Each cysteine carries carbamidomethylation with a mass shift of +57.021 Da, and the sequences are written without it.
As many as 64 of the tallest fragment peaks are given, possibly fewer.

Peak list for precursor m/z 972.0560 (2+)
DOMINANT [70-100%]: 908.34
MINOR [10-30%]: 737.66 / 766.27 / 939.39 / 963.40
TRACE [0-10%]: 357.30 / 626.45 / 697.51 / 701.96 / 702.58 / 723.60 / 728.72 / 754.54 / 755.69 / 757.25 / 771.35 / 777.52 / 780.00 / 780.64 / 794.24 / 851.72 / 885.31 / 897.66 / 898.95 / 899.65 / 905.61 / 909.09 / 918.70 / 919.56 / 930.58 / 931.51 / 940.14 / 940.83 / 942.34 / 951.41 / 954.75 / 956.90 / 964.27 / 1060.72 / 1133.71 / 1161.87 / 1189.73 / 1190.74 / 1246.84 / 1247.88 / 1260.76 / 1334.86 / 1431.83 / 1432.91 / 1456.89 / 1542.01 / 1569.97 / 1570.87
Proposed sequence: LAVEAGRLSYEAGRIPLK
Confidence: 99%
Also possible: none
Modified residues: none; Molecular formula: C87H147N25O25; Theoretical neutral mass: 1942.1000 Da; Precursor error: -1.3 ppm; Precursor neutral mass: 1942.097 Da
Annotation:
| m/z | ion |
|---|---|
| 737.66 | b14²⁺ or y7-NH3 |
| 963.40 | precursor-H2O²⁺ |
| 766.27 | y14²⁺ |
| 1189.73 | b11 |
| 754.54 | y7 |
| 1190.74 | b11 iso1 |
| 794.24 | b15²⁺ |
| 701.96 | y12²⁺ |
| 1246.84 | y11 |
| 1569.97 | b15-NH3 |
| 757.25 | y14-H2O²⁺ |
| 1133.71 | y10 |
| 626.45 | y5 |
| 697.51 | b7 |
| 1570.87 | b15-NH3 iso1 |
| 755.69 | y7 iso1 |
| 1260.76 | b12 |
| 1247.88 | y11 iso1 |
| 357.30 | y3 |

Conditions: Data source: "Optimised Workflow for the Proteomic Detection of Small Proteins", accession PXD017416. Sample origin: Bacillus subtilis subsp. subtilis str. 168. Digestion of the proteins employed trypsin. Fragmentation used: CID. Fragments were measured at unit resolution, so match them within 0.5 m/z.